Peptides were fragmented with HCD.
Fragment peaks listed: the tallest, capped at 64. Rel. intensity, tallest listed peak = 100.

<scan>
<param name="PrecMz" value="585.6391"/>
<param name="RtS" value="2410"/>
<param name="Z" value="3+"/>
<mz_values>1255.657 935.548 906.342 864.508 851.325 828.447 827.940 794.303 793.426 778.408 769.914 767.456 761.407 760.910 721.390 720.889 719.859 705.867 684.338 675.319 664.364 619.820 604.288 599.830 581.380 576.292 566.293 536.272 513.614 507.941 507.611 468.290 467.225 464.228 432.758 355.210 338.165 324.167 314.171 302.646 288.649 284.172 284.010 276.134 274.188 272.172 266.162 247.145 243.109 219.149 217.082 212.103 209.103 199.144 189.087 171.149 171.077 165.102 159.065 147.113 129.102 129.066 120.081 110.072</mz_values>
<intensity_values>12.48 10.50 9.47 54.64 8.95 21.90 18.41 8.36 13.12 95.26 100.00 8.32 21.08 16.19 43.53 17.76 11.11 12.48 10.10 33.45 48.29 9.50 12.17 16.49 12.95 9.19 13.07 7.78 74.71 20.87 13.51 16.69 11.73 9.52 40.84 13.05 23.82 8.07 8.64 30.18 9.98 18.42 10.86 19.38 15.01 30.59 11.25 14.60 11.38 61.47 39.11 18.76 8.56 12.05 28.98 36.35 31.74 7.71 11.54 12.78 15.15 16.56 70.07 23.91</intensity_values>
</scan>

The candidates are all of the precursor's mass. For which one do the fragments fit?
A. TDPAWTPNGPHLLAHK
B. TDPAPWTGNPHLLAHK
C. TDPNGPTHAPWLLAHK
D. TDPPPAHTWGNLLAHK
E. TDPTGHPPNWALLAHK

C
The number of matched b and y ions is 8 for A, 8 for B, 13 for C, 8 for D and 8 for E.

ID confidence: 0.99
Fragment ions: [(769.914, "y14^2"), (513.614, "y14^3"), (864.508, "y7"), (664.364, "y12^2"), (721.390, "y13^2"), (432.758, "y7^2"), (217.082, "b2"), (189.087, "a2"), (110.072, "H immonium"), (761.407, "y14-17^2"), (284.172, "y2"), (468.290, "y4"), (760.910, "y14-18^2"), (129.102, "y1-18"), (355.210, "y3"), (581.380, "y5"), (147.113, "y1"), (604.288, "int. PNGPTH"), (467.225, "int. PNGPT"), (266.162, "y2-18"), (935.548, "y8"), (767.456, "y6")]